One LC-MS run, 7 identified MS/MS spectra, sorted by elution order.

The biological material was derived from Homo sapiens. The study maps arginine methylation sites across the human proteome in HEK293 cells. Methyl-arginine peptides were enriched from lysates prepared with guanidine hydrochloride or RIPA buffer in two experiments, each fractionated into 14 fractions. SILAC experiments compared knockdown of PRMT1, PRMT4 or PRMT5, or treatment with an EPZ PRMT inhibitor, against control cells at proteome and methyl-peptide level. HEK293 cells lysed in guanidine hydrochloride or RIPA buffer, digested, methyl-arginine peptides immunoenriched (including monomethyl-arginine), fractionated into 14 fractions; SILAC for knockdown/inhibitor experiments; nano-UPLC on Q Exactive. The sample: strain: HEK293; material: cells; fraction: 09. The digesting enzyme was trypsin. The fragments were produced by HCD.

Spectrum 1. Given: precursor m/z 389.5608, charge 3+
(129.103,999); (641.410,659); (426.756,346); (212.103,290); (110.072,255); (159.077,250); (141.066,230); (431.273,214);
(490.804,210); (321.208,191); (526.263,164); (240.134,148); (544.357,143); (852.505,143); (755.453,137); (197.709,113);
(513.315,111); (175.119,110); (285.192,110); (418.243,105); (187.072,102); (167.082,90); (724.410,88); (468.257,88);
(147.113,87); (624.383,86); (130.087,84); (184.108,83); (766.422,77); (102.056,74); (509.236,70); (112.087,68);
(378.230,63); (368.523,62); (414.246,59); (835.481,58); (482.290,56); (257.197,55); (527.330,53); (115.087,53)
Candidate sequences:
  GEKPNPLRQK (confidence 0.99)
Assigned peaks:
mz,ion
147.113,y1
431.273,y3
544.357,y4
641.410,y5
321.208,y5++
755.453,y6
378.230,y6++
852.505,y7
426.756,y7++
490.804,y8++
187.072,b2
526.263,b5
129.103,y1-H2O
130.087,y1-NH3
414.246,y3-NH3
527.330,y4-NH3
624.383,y5-NH3
835.481,y7-NH3
418.243,y7-NH3++
482.290,y8-NH3++
509.236,b5-NH3
159.077,a2
184.108,internal PN-CO
212.103,internal PN
102.056,immonium E
112.087,immonium R-NH3

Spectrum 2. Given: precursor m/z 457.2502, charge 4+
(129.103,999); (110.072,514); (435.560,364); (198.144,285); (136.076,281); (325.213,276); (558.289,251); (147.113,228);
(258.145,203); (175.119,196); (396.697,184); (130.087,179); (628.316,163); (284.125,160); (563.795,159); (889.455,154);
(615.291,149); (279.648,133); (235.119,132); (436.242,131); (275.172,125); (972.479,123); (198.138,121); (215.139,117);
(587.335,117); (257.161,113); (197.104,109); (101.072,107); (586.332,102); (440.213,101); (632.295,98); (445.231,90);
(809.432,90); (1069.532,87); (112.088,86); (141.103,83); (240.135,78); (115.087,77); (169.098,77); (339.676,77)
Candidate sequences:
  KPSKYPHVPPHPADQK (confidence 0.90)
Assigned peaks:
mz,ion
147.113,y1
275.172,y2
558.289,y5
279.648,y5++
889.455,y8
445.231,y8++
129.103,y1-H2O
130.087,y1-NH3
257.161,y2-H2O
258.145,y2-NH3
586.332,b5-H2O
284.125,internal PAD
615.291,internal PPHPAD
101.072,immonium Q
110.072,immonium H
136.076,immonium Y

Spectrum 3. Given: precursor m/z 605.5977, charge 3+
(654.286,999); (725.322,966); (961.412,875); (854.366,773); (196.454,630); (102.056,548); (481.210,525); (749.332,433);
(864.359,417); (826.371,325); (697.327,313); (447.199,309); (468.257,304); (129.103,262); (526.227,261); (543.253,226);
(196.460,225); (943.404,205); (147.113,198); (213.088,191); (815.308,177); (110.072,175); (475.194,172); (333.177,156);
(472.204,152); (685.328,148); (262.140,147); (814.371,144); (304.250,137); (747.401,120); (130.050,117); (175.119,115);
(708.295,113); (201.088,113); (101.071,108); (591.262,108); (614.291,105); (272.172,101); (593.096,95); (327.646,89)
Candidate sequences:
  (-17.03)-QREEQAEPDGTEEADK (confidence 0.99)
Assigned peaks:
mz,ion
147.113,y1
262.140,y2
333.177,y3
591.262,y5
749.332,y7
864.359,y8
961.412,y9
481.210,y9++
526.227,b4
654.286,b5
327.646,b5++
725.322,b6
854.366,b7
129.103,y1-H2O
943.404,y9-H2O
472.204,y9-H2O++
708.295,b6-NH3
697.327,a6
826.371,a7
201.088,internal AE
213.088,internal PD
543.253,internal REEQ
101.071,immonium Q
102.056,immonium E

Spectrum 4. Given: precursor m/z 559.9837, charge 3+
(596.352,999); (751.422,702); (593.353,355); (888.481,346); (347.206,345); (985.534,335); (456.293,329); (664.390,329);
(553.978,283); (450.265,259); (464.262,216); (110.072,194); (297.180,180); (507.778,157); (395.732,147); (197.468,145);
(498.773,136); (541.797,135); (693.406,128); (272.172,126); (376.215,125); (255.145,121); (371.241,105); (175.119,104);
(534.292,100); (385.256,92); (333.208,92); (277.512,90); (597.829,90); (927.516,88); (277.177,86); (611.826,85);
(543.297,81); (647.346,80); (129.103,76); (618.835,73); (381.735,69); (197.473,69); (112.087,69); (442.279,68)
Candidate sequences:
  LTRAPGPPHSAHALPR (confidence 0.99)
Assigned peaks:
mz,ion
175.119,y1
272.172,y2
385.256,y3
456.293,y4
593.353,y5
297.180,y5++
664.390,y6
751.422,y7
376.215,y7++
888.481,y8
985.534,y9
541.797,y10++
618.835,y12++
371.241,b3
442.279,b4
596.352,b6
693.406,b7
347.206,b7++
395.732,b8++
927.516,b9
464.262,b9++
507.778,b10++
543.297,b11++
611.826,b12++
647.346,b13++
255.145,y2-NH3
498.773,b10-H2O++
534.292,b11-H2O++
553.978,p-H2O+++
110.072,immonium H
112.087,immonium R-NH3

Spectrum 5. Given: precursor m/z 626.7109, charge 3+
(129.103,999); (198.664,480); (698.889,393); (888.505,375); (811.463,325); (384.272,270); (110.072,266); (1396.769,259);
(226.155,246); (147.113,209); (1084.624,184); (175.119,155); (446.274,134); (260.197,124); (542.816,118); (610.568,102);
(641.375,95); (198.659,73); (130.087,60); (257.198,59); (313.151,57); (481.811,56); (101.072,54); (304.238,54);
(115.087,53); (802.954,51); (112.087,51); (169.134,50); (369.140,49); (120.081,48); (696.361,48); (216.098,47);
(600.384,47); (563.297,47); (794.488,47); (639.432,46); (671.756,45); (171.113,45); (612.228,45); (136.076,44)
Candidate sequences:
  KKPKPTNPVEIKEELK (confidence 0.90)
Assigned peaks:
mz,ion
147.113,y1
260.197,y2
888.505,y7
1084.624,y9
542.816,y9++
1396.769,y12
698.889,y12++
811.463,y14++
257.198,b2
129.103,b2++
794.488,b7
446.274,b8++
130.087,y1-NH3
802.954,y14-NH3++
216.098,internal TN
226.155,internal KP
313.151,internal PTN

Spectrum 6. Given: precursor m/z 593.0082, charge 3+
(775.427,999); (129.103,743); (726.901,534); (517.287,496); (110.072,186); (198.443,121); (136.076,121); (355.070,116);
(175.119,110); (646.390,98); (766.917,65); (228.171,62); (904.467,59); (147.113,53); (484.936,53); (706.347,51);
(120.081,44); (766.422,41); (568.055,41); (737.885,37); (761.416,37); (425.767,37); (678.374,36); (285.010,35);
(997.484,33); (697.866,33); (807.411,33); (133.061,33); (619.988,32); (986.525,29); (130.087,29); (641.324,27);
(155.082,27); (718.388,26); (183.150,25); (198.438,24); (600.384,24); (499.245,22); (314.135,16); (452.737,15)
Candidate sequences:
  VKPPVRNPQN(+0.98)STVLAR (confidence 0.95)
Assigned peaks:
mz,ion
175.119,y1
646.390,y6
761.416,y7
986.525,y9
678.374,y12++
726.901,y13++
484.936,y13+++
775.427,y14++
517.287,y14+++
228.171,b2
718.388,y13-NH3++
766.917,y14-NH3++

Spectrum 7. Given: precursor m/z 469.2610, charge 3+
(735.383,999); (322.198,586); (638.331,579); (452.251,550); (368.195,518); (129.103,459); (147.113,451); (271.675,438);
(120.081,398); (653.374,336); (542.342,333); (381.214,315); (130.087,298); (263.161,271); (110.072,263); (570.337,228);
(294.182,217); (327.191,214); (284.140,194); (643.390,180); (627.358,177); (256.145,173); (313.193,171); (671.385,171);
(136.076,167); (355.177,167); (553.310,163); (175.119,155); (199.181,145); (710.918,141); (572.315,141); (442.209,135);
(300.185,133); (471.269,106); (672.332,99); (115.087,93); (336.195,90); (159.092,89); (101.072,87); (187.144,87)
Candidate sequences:
  KREGVTPWASFK (confidence 0.99)
Assigned peaks:
mz,ion
147.113,y1
294.182,y2
381.214,y3
452.251,y4
638.331,y5
735.383,y6
368.195,y6++
471.269,b4
570.337,b5
671.385,b6
336.195,b6++
129.103,y1-H2O
130.087,y1-NH3
553.310,b5-NH3
653.374,b6-H2O
327.191,b6-H2O++
542.342,a5
643.390,a6
256.145,internal PW-CO
284.140,internal PW
355.177,internal PWA
442.209,internal PWAS
120.081,immonium F
159.092,immonium W